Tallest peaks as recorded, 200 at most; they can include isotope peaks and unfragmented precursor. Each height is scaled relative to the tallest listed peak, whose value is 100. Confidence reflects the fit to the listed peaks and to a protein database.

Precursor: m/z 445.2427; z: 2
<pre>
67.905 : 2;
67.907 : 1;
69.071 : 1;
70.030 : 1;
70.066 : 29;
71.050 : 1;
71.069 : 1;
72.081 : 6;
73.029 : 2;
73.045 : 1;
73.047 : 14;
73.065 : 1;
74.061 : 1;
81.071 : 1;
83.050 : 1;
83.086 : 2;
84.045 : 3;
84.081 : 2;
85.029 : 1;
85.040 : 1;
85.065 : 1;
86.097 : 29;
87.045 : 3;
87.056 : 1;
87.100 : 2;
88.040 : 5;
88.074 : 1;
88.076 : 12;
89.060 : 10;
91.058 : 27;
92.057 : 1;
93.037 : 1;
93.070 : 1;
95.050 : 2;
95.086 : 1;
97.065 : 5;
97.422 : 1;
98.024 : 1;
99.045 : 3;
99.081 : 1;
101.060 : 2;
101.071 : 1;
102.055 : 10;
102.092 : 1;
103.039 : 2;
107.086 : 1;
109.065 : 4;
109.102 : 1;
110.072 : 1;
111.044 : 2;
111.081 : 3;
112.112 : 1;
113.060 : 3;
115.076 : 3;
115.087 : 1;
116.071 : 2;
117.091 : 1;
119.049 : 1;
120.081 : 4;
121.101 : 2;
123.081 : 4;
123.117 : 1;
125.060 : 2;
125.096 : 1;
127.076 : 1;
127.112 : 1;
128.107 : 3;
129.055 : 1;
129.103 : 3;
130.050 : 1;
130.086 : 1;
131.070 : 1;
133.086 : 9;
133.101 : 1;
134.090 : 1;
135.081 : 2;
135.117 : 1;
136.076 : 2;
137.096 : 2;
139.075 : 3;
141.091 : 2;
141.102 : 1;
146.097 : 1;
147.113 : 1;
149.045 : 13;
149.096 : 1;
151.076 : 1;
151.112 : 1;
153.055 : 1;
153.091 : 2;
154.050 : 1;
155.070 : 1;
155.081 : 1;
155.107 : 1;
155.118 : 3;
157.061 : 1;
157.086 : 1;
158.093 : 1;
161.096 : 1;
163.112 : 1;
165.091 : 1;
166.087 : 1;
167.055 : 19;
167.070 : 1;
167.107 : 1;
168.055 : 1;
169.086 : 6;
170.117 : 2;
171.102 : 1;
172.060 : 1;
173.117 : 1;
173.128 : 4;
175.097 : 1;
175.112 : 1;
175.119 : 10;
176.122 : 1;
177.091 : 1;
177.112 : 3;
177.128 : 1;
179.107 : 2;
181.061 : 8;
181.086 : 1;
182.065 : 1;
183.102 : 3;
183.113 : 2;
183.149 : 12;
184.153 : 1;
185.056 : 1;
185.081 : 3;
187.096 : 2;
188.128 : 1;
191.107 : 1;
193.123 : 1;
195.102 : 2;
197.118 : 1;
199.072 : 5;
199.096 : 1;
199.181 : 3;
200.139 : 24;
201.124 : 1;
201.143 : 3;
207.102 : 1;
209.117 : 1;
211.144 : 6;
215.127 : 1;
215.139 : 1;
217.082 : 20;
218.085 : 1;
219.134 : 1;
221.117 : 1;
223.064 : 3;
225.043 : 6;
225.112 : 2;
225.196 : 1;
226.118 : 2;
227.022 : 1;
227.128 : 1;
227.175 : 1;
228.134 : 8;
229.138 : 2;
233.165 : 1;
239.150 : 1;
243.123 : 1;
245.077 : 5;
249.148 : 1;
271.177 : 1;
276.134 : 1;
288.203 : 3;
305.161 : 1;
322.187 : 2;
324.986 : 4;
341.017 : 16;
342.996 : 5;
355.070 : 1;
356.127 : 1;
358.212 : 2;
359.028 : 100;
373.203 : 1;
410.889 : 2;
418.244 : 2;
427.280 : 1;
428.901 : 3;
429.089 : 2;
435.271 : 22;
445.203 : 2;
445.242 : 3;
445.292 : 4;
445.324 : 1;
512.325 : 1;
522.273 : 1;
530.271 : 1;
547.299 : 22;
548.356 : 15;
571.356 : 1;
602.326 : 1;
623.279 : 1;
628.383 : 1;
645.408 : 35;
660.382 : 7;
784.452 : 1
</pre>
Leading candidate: DEPLFLR (0.75); else DEPLLFR (0.20)
More than one sequence is compatible with the scan.
Fragment annotation for the first candidate:
mz,ion
175.119,y1
288.203,y2
435.271,y3
548.356,y4
645.408,y5
245.077,b2
158.093,y1-NH3
271.177,y2-NH3
418.244,y3-NH3
628.383,y5-NH3
88.040,a1
217.082,a2
445.242,p++
358.212,internal-PLF
70.066,Imm-P
84.045,Imm-E-H2O
86.097,Imm-L/I
102.055,Imm-E
120.081,Imm-F
71.069,Imm-P iso1
87.100,Imm-L/I iso1
176.122,y1 iso1
218.085,a2 iso1

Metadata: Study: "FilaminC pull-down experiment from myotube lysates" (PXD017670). The study covers Homo sapiens and Mus musculus. C2 myotube lysate incubated with Ni-NTA beads carrying His-tagged FLNc d1-3 or d18-21; elution in Laemmli buffer, SDS-PAGE, one band per lane, in-gel tryptic digest; nano-LC (µPAC C18, 1 h gradient) on Q Exactive Plus, HCD. Conditions of this sample: strain: C2 myotubes; material: myotube lysate pull-down eluate (gel band). Peptides were generated by digestion with trypsin. Note that fragments of known charge are reported as if singly charged.